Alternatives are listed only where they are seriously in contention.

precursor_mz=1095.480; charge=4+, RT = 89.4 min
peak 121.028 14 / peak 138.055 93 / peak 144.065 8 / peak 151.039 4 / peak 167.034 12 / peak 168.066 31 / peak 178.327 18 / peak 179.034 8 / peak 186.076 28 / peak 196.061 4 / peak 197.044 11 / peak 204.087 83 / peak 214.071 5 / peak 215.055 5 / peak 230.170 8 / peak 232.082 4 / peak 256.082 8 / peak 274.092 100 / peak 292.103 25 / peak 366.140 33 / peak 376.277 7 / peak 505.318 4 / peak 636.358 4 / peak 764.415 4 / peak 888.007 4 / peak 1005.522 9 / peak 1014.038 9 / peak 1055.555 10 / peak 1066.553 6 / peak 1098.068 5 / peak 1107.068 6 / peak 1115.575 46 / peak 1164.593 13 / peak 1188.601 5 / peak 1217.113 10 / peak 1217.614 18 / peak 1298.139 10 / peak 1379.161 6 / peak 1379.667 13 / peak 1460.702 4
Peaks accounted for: 138.055 ox HexNAc fragment, 144.065 ox HexNAc fragment, 168.066 ox HexNAc-2H2O, 186.076 ox HexNAc-H2O, 204.087 ox HexNAc, 230.170 whole tag, 274.092 ox NeuAc-H2O, 292.103 ox NeuAc, 366.140 ox HexHexNAc, 376.277 y1, 505.318 y2, 636.358 y3, 764.415 y4, 1014.038 Y0^2+, 1115.575 Y1^2+, 1164.593 y8, 1188.601 Y1+Fuc^2+, 1217.113 Y2^2+, 1217.614 Y2^2+ iso1, 1298.139 Y3^2+, 1379.161 Y4^2+, 1379.667 Y4^2+ iso1
Suggested sequence: (+229.16)-AFN(+2350.83)STLPTMAQMEK(+229.16) via the M+1 peak
How sure: fairly confident, 90%
Alternative assignments: none
Mods: a TMT 6/10/11-plex tag on the N-terminus, an N-glycan of composition HexNAc4Hex5Fuc1NeuAc2 on N3 and a TMT 6/10/11-plex tag on K14 | Calculated mass: 4376.8937 Da | Intensity explained: 80% | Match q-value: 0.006

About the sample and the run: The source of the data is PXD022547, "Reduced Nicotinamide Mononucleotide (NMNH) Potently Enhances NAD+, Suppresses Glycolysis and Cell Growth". Species sampled: Homo sapiens. Conditions of this sample: material: cultured cells. The enzyme used for digestion was trypsin. Acquisition: HCD on Orbitrap Fusion Lumos.